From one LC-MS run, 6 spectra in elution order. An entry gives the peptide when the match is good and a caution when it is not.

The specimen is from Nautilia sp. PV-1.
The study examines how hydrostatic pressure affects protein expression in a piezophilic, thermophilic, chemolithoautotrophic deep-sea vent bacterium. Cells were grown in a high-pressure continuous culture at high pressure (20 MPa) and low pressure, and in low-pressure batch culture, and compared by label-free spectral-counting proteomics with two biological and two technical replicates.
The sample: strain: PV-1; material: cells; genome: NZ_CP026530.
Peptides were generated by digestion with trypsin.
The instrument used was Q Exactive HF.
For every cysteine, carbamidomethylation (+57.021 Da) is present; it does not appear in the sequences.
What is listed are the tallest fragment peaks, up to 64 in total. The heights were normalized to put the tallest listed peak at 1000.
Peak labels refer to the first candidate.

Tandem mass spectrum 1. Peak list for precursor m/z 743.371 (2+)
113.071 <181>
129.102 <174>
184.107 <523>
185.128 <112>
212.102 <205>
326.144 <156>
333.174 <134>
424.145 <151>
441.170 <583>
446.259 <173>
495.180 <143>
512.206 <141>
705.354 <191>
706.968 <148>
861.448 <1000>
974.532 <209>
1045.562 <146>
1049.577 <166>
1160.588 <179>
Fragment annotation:
- 333.174: y3+
- 446.259: y4+
- 705.354: y6+
- 861.448: y8+
- 974.532: y9+
- 1045.562: y10+
- 1160.588: y11+
- 212.102: b2+
- 326.144: b3+
- 441.170: b4+
- 512.206: b5+
- 129.102: y1-H2O+
- 424.145: b4-NH3+
- 495.180: b5-NH3+
- 113.071: a1+
- 184.107: a2+
- 185.128: internal-AI
Potential peptides:
* (+26.02)-NANDAIGVMQIADK | fair

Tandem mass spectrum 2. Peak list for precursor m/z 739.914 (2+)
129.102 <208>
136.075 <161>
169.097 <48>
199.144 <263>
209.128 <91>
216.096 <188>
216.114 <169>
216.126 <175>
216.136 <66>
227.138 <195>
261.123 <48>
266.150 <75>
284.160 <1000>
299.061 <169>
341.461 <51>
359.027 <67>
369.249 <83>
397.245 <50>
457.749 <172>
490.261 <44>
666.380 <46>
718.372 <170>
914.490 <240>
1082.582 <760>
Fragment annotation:
- 490.261: y4+
- 718.372: y6+
- 914.490: y8+
- 457.749: y8++
- 1082.582: y10+
- 227.138: b2+
- 284.160: b3+
- 397.245: b4+
- 129.102: y1-H2O+
- 209.128: b2-H2O+
- 266.150: b3-H2O+
- 199.144: a2+
- 369.249: a4+
- 169.097: internal-PA
Potential peptides:
* (+42.01)-ALGIPAPVEVTQNK | speculative

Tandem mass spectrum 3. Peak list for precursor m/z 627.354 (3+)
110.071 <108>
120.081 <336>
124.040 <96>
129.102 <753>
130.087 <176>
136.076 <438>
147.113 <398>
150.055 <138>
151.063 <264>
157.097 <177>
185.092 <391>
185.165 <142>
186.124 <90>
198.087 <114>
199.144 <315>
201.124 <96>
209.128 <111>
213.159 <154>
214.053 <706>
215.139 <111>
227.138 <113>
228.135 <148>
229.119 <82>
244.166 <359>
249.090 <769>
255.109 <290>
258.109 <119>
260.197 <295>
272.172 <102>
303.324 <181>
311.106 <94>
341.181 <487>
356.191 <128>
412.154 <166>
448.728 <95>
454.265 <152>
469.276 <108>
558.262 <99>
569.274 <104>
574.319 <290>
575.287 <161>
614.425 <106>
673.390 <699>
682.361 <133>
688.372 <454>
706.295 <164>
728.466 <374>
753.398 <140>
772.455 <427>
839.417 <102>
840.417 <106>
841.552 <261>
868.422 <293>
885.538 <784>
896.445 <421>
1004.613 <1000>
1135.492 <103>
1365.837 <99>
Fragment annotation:
- 147.113: y1+
- 244.166: y2+
- 574.319: y5+
- 673.390: y6+
- 772.455: y7+
- 885.538: y8+
- 227.138: b2+
- 341.181: b3+
- 454.265: b4+
- 839.417: b7+
- 896.445: b8+
- 129.102: y1-H2O+
- 130.087: y1-NH3+
- 209.128: b2-H2O+
- 199.144: a2+
- 356.191: internal-NLQ
- 469.276: internal-LNLQ
- 840.417: b7+ 13C
Potential peptides:
* (+42.01)-ALNLQEQGVLVVQTTPK | good
Share of listed intensity explained: 39%
Cleavages seen: 11 of 16
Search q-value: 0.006

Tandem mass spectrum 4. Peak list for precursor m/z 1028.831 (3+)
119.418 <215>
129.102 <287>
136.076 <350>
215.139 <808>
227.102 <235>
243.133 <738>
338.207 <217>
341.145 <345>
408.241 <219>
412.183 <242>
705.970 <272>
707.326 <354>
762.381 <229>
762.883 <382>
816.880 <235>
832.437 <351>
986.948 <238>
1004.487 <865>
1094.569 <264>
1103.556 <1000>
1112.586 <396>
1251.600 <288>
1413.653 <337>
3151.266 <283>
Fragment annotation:
- 832.437: y7+
- 1004.487: y9+
- 1103.556: y10+
- 1413.653: y12+
- 707.326: y12++
- 243.133: b2+
- 1112.586: b10+
- 762.381: b14++
- 129.102: y1-H2O+
- 338.207: b3-H2O+
- 1094.569: b10-H2O+
- 215.139: a2+
- 227.102: internal-PE
- 341.145: internal-PEN
- 412.183: internal-PENA
- 136.076: Y immonium
- 762.883: b14++ 13C
Potential peptides:
* EILEGKVDDLPENAFYM(+15.99)VGDLDEAKEK via the M+1 peak | good
Share of listed intensity explained: 81%
Cleavages seen: 7 of 26
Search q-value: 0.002

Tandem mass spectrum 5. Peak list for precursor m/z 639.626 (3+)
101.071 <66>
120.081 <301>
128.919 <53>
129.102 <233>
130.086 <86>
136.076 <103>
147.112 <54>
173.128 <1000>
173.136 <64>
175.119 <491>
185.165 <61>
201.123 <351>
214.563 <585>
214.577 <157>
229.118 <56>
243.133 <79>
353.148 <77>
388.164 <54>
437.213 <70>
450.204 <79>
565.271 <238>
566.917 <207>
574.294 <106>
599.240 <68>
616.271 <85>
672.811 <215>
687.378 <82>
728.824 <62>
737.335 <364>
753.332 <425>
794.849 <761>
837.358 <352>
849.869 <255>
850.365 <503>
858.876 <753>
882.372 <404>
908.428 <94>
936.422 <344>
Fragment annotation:
- 175.119: y1+
- 437.213: y3+
- 565.271: y4+
- 753.332: y6+
- 882.372: y7+
- 616.271: y10++
- 672.811: y11++
- 737.335: y12++
- 794.849: y13++
- 858.876: y14++
- 201.123: b2+
- 837.358: b7+
- 936.422: b8+
- 728.824: y12-NH3++
- 849.869: y14-H2O++
- 850.365: y14-NH3++
- 173.128: a2+
- 908.428: a8+
- 229.118: internal-VE
- 243.133: internal-EL
- 101.071: Q immonium
- 120.081: F immonium
Potential peptides:
* SLQDELEVVEGMQFDR with a sodium ion in place of a proton (+21.982 Da); the site is not settled | good

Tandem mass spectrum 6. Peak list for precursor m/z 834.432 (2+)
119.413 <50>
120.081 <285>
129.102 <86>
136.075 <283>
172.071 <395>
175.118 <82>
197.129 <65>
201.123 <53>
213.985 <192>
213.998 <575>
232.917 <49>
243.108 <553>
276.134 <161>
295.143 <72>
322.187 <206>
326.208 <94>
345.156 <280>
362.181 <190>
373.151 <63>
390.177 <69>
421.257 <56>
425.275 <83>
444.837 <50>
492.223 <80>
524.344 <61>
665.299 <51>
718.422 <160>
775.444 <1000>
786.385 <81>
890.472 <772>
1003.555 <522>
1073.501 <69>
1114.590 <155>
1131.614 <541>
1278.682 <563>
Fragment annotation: nothing assigned
Potential peptides: none found